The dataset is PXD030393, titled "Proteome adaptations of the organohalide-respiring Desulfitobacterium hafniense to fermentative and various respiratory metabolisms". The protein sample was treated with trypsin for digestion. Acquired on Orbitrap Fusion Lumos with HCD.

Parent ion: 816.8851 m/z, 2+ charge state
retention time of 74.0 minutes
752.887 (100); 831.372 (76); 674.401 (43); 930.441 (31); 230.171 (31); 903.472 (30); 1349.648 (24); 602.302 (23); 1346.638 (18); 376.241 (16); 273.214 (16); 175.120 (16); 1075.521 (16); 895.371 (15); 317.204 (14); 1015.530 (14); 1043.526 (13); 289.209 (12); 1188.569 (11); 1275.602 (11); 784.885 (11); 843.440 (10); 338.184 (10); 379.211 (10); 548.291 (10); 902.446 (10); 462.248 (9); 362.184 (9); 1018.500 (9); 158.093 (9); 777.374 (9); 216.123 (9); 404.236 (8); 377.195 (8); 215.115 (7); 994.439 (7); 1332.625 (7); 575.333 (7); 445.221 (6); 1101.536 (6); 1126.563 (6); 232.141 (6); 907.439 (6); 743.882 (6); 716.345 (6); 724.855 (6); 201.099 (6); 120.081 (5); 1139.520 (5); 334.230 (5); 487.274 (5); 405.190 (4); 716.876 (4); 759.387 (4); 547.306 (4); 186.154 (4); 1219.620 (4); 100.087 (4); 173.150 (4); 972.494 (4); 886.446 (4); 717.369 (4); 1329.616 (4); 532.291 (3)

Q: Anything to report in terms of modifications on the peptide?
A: The answer is yes: a TMT 6/10/11-plex tag on the N-terminus, oxidation on M3 and oxidation on M9.

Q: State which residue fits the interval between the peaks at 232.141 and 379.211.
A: The gap equals 147.070 and corresponds to phenylalanine (F), which has a residue mass of 147.068.

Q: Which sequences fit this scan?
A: (tmt)-SSM(ox)DNDVIM(ox)FGR
Reliability: 0.99

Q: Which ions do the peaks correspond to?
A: 120.081 -> imm F, 158.093 -> y1-NH3, 175.120 -> y1, 215.115 -> y2-NH3, 230.171 -> tag ion, 232.141 -> y2, 289.209 -> a1, 317.204 -> b1, 362.184 -> y3-NH3, 376.241 -> a2, 379.211 -> y3, 404.236 -> b2, 462.248 -> y4-CH4SO, 487.274 -> b3-CH4SO, 575.333 -> y5-CH4SO, 602.302 -> b4-CH4SO, 674.401 -> y6-CH4SO, 716.345 -> b5-CH4SO, 784.885 -> precursor-CH4SO++, 831.372 -> b6-CH4SO, 895.371 -> b6, 903.472 -> y8-CH4SO, 930.441 -> b7-CH4SO, 994.439 -> b7, 1018.500 -> y9-CH4SO, 1043.526 -> b8-CH4SO

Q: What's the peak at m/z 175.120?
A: Assignment for m/z 175.120: y1, i.e. the last residue (R), charge 1+.